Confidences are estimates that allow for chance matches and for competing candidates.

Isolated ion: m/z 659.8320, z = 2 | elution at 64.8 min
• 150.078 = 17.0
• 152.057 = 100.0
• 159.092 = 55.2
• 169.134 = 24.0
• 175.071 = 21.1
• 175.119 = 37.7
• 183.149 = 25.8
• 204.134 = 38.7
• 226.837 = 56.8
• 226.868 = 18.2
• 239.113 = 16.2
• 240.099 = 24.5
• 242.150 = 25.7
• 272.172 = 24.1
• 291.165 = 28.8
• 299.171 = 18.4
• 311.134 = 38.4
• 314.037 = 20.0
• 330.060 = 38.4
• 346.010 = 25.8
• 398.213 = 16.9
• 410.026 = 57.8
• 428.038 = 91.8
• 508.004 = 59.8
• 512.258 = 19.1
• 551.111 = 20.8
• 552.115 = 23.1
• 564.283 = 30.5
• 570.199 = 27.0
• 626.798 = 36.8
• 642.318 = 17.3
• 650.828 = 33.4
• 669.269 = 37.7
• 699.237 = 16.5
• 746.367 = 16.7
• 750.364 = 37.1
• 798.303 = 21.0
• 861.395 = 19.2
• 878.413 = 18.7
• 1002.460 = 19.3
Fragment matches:
159.092  imm(W)
204.134  y2
239.113  b2-H2O
240.099  b2-NH3
311.134  b3-NH3
564.283  y6
650.828  parent-H2O^2
750.364  y7
861.395  y8-NH3
878.413  y8
Putative peptide: QQALQWGTAMGK
Confidence: probable, 90%
Modified residues: none
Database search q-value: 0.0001
Observed mass: 1317.649 Da
Order taken from the database: Q1-L4, G7-M10, G11-K12

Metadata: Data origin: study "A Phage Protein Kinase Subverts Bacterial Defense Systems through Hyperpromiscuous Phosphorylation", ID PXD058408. The sample was sourced from Escherichia coli. The sample: material: cells. Cleaved with trypsin. The fragments were produced by HCD.